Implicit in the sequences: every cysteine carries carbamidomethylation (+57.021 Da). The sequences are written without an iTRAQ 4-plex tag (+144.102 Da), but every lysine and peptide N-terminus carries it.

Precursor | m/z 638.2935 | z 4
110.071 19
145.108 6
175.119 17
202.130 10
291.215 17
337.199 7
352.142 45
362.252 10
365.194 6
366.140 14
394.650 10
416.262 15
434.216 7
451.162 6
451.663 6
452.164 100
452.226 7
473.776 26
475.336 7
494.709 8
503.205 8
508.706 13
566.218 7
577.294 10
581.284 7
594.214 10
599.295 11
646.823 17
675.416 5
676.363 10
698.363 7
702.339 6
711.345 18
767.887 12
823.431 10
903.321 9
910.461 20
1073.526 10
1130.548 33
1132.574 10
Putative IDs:
#1 ECCHGDLLECADDRAELAK | 0.99
Molecular formula: C97[13C]6H168N30[15N]2O37S3
Calculated mass: 2549.1552 Da
Error: -4.0 ppm
Identified fragments: 452.164 (b6 2+), 473.776 (y7 2+), 910.461 (y15 2+), 110.071 (imm(H)), 711.345 (y11 2+), 646.823 (y10 2+), 291.215 (y1), 416.262 (y6 2+), 366.140 (b4 2+), 508.706 (b7 2+), 767.887 (y12 2+), 362.252 (y2), 394.650 (b5 2+), 594.214 (b3), 903.321 (b6), 475.336 (y3), 566.218 (a3), 702.339 (y11-H2O 2+), 145.108 (whole tag), 675.416 (y5)

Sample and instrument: The biological material was derived from Mus musculus. Sample conditions: material: sperm; itraq mix: Cmtm4 knockout and wild type. Proteolysis was carried out with trypsin. The measurements were made on Q Exactive.